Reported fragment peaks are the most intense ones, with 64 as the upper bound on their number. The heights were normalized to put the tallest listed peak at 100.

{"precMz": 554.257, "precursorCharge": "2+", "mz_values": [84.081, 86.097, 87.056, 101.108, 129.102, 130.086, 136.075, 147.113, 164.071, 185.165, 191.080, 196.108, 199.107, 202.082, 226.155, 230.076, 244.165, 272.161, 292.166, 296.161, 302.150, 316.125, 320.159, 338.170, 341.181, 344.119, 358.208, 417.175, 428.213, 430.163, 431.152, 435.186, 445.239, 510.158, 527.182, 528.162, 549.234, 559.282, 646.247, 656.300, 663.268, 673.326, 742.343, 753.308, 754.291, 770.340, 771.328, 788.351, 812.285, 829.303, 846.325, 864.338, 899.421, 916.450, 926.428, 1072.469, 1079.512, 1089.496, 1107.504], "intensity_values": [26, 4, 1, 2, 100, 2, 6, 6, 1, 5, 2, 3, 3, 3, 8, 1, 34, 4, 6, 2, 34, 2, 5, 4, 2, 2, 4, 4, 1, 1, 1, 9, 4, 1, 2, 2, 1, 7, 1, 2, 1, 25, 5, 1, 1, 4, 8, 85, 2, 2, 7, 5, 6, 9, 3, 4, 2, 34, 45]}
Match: (+27.99)-YKDNNSNPK
Assignment confidence: high
Mods: formylation on the N-terminus
Calculated monoisotopic mass: 1106.4993 Da
Explained intensity: 83%
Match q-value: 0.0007
Source protein: Conserved repeat domain protein (Fjoh_3952, A5FCV7)
Location: 3173-3181
Order not shown by the fragments: none
Marked peaks: y1-H2O (129.10) | y7 (788.35) | p (1107.50) | y2 (244.17) | b2-H2O (302.15) | immonium K-NH3 (84.08) | y6 (673.33) | b3 (435.19) | y8 (916.45) | y7-NH3 (771.33) | y2-H2O (226.16) | y5 (559.28) | a2 (292.17) | y8-NH3 (899.42) | immonium Y (136.08) | y1 (147.11) | b2 (320.16) | b7 (864.34) | y4 (445.24) | b3-H2O (417.18) | y3 (358.21) | y7-H2O (770.34) | int NS (202.08) | immonium K (101.11) | y1-NH3 (130.09) | y3-NH3 (341.18) | int NNS (316.13) | int DNN (344.12) | y6-NH3 (656.30) | immonium N (87.06) | b5 (663.27) | int DN (230.08) | y4-NH3 (428.21) | b4 (549.23) | a1 (164.07) | int DNNS (431.15) | b5-NH3 (646.25)

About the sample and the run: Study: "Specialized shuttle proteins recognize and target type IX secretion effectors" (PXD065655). Organism: Flavobacterium johnsoniae. The sample: strain: CJ1827 (streptomycin-resistant derivative of ATCC 17061); material: cell lysate; medium: Casitone Yeast Extract (CYE); extract: anti-GFP co-immunoprecipitation after DSSO cross-linking. Enzymatic digestion was performed using trypsin. Which instrument? Q Exactive Plus. Fragments with a clear isotope pattern were recalculated as singly charged ions.